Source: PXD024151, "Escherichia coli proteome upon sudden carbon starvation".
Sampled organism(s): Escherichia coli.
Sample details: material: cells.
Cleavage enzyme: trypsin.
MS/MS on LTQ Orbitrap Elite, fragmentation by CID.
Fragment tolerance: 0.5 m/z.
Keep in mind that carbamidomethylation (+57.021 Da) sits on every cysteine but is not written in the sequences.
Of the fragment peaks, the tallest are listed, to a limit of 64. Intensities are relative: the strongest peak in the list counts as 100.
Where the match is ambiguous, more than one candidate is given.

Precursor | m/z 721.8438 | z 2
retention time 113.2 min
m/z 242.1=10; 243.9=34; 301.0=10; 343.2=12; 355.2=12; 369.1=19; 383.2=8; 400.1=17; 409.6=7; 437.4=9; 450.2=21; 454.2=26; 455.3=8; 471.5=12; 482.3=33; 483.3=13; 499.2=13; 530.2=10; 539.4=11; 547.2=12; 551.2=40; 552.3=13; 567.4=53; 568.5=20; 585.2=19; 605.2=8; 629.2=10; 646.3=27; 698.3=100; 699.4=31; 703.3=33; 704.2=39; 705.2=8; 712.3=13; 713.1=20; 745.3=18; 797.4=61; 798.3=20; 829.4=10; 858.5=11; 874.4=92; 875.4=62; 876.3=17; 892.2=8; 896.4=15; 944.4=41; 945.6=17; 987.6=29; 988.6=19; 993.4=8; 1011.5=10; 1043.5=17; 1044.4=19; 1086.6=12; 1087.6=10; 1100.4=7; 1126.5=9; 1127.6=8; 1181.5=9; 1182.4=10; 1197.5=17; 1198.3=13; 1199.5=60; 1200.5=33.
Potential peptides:
1. MNADDVVFTFQR	99%
Modified residues: none
Formula: C63H95N17O20S
Theoretical neutral mass: 1441.6660 Da
Share of listed intensity explained: 43%
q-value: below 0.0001
Fragment matches:
450.2 → y3
530.2 → b5-NH3
547.2 → b5
551.2 → y4
552.3 → y4 iso1
629.2 → b6-NH3
646.3 → b6
698.3 → y5
699.4 → y5 iso1
745.3 → b7
797.4 → y6
798.3 → y6 iso1
874.4 → b8-H2O
875.4 → b8-H2O iso1
892.2 → b8
896.4 → y7
993.4 → b9
1011.5 → y8
1126.5 → y9
1197.5 → y10
1198.3 → y10 iso1